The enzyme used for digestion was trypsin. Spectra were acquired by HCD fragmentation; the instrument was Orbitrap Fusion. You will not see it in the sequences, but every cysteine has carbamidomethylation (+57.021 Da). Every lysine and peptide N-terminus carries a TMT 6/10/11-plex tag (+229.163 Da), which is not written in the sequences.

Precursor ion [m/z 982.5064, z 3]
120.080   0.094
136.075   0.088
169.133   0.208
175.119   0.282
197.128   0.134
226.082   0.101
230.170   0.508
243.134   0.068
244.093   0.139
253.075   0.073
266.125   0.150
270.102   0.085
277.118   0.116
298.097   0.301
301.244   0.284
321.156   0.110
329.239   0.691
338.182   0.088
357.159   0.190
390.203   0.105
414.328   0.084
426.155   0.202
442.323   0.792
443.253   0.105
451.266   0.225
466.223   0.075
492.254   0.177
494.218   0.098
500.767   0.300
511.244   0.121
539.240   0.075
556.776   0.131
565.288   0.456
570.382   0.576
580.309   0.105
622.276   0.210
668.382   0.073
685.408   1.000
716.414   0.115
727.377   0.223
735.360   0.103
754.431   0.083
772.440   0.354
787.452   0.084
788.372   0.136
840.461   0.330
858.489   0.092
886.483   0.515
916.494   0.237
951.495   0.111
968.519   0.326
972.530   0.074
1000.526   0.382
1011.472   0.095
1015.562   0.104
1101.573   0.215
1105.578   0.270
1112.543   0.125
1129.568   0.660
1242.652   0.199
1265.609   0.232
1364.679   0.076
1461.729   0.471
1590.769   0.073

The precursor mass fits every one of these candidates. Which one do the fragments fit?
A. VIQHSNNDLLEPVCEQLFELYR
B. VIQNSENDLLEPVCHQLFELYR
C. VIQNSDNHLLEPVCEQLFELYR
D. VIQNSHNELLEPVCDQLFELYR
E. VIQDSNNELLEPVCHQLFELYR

E
b and y ions with a match: 10 for A, 17 for B, 12 for C, 10 for D and 21 for E.

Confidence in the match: 0.99
Explained peaks: 120.080 -> Imm-F, 136.075 -> Imm-Y, 169.133 -> int PV-CO, 175.119 -> y1, 197.128 -> int PV, 230.170 -> whole tag, 243.134 -> int EL, 244.093 -> int QD, 266.125 -> int HQ, 270.102 -> int CH-CO, 277.118 -> int FE, 298.097 -> int CH, 301.244 -> a1, 321.156 -> y2-NH3, 329.239 -> b1, 338.182 -> y2, 357.159 -> int PVC, 390.203 -> int LFE, 414.328 -> a2, 426.155 -> int CHQ, 442.323 -> b2, 451.266 -> y3, 494.218 -> int PVCH, 539.240 -> int CHQL, 570.382 -> b3, 580.309 -> y4, 622.276 -> int PVCHQ, 668.382 -> b4-NH3, 685.408 -> b4, 727.377 -> y5, 735.360 -> int PVCHQL, 754.431 -> b5-H2O, 772.440 -> b5, 840.461 -> y6, 858.489 -> a6, 886.483 -> b6, 951.495 -> y7-NH3, 968.519 -> y7, 972.530 -> a7, 1000.526 -> b7, 1101.573 -> a8, 1105.578 -> y8, 1112.543 -> b8-NH3, 1129.568 -> b8, 1242.652 -> b9, 1265.609 -> y9, 1364.679 -> y10, 1461.729 -> y11, 1590.769 -> y12